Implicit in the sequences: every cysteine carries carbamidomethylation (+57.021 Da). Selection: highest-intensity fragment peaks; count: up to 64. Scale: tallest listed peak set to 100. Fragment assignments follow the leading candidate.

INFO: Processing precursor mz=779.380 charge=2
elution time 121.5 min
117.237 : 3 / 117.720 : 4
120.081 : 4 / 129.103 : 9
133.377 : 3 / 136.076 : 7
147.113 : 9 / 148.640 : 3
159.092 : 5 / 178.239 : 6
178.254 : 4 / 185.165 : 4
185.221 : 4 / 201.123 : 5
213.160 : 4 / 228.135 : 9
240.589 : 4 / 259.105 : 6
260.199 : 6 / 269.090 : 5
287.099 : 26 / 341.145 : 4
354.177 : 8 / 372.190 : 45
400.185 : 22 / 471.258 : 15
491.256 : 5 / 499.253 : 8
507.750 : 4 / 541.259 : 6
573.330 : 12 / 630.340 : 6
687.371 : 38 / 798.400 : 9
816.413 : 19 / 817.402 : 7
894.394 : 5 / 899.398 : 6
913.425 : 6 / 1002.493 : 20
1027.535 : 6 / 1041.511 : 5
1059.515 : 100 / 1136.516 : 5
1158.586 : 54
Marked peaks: y1-H2O = 129.103, y1 = 147.113, Imm-W = 159.092, int(IV-CO) = 185.165, int(IV) = 213.160, int(GGI) = 228.135, a4 = 259.105, y2 = 260.199, b4-H2O = 269.090, b4 = 287.099, int(EGGP) = 341.145, a5 = 372.190, b5 = 400.185, a6 = 471.258, b6 = 499.253, y5 = 573.330, y7 = 687.371, y8-H2O = 798.400, y8 = 816.413, y9 = 1002.493, y10-H2O = 1041.511, y10 = 1059.515, y11 = 1158.586
Top candidate: N[Deamidated]GGGIVGWEGGPTDLK, 98%
Mods: deamidation on N1; Chemical formula: C68H104N18O24; Calculated mass: 1556.7471 Da; Explained intensity: 80%; Bond coverage: 9 of 15; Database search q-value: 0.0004; Source protein: Pescadillo homolog (lpd-7, Q95Y89); Stretches of unproven order: N1-G4, P12-D14

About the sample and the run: The sample material stems from Caenorhabditis elegans. The enzyme used for digestion was trypsin. Spectra were recorded on Orbitrap Fusion Lumos using HCD fragmentation.